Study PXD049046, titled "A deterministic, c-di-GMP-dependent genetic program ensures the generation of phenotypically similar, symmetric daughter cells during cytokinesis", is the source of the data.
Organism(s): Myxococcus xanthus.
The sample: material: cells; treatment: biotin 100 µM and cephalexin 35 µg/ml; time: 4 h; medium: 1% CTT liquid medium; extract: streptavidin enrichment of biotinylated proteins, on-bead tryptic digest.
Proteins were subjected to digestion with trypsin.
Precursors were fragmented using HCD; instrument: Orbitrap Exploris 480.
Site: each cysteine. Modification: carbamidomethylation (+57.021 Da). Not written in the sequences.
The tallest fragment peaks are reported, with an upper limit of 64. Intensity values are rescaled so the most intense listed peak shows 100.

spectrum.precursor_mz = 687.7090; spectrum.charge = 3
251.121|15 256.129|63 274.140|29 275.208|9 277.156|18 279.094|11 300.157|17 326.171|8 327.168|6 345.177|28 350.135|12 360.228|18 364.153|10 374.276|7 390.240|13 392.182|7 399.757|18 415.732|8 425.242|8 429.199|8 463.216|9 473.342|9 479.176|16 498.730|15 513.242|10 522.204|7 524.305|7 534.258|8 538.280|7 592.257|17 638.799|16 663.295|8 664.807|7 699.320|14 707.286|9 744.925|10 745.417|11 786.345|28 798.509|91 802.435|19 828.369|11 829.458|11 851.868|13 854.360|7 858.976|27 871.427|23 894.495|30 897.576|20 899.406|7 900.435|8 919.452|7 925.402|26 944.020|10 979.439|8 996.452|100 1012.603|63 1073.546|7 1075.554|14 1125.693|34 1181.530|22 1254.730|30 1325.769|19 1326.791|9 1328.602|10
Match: SSVALDYAEIDVPEVVVKK (99%)
Modified residues: none
Share of listed intensity explained: 54%
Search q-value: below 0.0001
Source protein: B12-binding domain-containing protein (HNV28_02855, A0A7Y4IED2)
Residues: 72-90
Precursor neutral mass: 2060.105 Da
Order taken from the database: P13-V15
Annotation: b3-18 256.129; b3 274.140; y2 275.208; ALD internal 300.157; VPE internal 326.171; b4-18 327.168; b4 345.177; DYA internal 350.135; YAE internal 364.153; y3 374.276; LDY internal 392.182; y7(2+) 399.757; IDVP internal 425.242; AEID internal 429.199; ALDY internal 463.216; y4 473.342; DYAE internal 479.176; PEVVV internal 524.305; y13(2+) 744.925; y7 798.509; y14(2+) 802.435; y15(2+) 858.976; y16(2+) 894.495; y8 897.576; y17(2+) 944.020; y9 1012.603; y10 1125.693; y11 1254.730; y12 1325.769